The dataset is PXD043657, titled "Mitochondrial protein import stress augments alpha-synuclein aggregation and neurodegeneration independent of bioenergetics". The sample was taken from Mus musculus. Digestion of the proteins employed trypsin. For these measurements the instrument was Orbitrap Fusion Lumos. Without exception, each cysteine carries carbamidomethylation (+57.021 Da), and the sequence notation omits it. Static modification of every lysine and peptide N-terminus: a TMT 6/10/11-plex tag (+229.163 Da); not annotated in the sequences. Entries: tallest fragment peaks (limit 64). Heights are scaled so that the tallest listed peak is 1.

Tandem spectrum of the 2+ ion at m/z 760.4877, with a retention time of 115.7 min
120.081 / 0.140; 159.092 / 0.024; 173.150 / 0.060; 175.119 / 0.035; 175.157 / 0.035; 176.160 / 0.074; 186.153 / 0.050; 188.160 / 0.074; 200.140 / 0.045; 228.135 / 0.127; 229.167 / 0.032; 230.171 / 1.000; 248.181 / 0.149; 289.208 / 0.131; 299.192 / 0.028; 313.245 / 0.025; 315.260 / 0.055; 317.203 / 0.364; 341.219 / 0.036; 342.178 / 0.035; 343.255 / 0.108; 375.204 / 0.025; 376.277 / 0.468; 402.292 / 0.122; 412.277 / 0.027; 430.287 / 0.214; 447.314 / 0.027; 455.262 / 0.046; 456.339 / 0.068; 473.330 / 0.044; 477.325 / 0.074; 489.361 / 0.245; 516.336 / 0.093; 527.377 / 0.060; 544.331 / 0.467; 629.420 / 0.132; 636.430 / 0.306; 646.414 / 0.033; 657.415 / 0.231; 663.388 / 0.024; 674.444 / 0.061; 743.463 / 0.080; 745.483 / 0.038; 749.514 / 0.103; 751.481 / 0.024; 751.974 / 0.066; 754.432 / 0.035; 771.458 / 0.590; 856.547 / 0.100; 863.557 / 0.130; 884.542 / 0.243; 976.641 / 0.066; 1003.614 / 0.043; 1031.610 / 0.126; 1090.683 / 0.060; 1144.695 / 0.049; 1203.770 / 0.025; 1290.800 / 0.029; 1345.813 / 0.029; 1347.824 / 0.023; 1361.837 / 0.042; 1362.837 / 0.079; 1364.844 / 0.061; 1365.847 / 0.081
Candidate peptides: {"SLNLNIFLK": 0.99}
Mods: only the fixed ones
Chemical formula: C66[13C]8H124N14[15N]2O17
Calculated mass: 1518.9539 Da
Precursor error: +4.5 ppm
Organism: Mus musculus
Order not shown by the fragments: none
Fragment matches:
120.081 / 0.140 = imm. F; 159.092 / 0.024 = ?; 173.150 / 0.060 = ?; 175.119 / 0.035 = ?; 175.157 / 0.035 = ?; 176.160 / 0.074 = ?; 186.153 / 0.050 = ?; 188.160 / 0.074 = ?; 200.140 / 0.045 = int(LN-28); 228.135 / 0.127 = int(LN); 229.167 / 0.032 = ?; 230.171 / 1.000 = intact tag; 248.181 / 0.149 = ?; 289.208 / 0.131 = a1; 299.192 / 0.028 = ?; 313.245 / 0.025 = ?; 315.260 / 0.055 = ?; 317.203 / 0.364 = b1; 341.219 / 0.036 = int(LNL); 342.178 / 0.035 = int(NLN); 343.255 / 0.108 = ?; 375.204 / 0.025 = int(NIF); 376.277 / 0.468 = y1; 402.292 / 0.122 = a2; 412.277 / 0.027 = b2-18; 430.287 / 0.214 = b2; 447.314 / 0.027 = ?; 455.262 / 0.046 = int(LNLN); 456.339 / 0.068 = ?; 473.330 / 0.044 = ?; 477.325 / 0.074 = ?; 489.361 / 0.245 = y2; 516.336 / 0.093 = a3; 527.377 / 0.060 = ?; 544.331 / 0.467 = b3; 629.420 / 0.132 = a4; 636.430 / 0.306 = y3; 646.414 / 0.033 = ?; 657.415 / 0.231 = b4; 663.388 / 0.024 = ?; 674.444 / 0.061 = ?; 743.463 / 0.080 = a5; 745.483 / 0.038 = ?; 749.514 / 0.103 = y4; 751.481 / 0.024 = precursor-18^2; 751.974 / 0.066 = precursor-17^2; 754.432 / 0.035 = b5-17; 771.458 / 0.590 = b5; 856.547 / 0.100 = a6; 863.557 / 0.130 = y5; 884.542 / 0.243 = b6; 976.641 / 0.066 = y6; 1003.614 / 0.043 = a7; 1031.610 / 0.126 = b7; 1090.683 / 0.060 = y7; 1144.695 / 0.049 = b8; 1203.770 / 0.025 = y8; 1290.800 / 0.029 = ?; 1345.813 / 0.029 = ?; 1347.824 / 0.023 = ?; 1361.837 / 0.042 = ?; 1362.837 / 0.079 = ?; 1364.844 / 0.061 = ?; 1365.847 / 0.081 = ?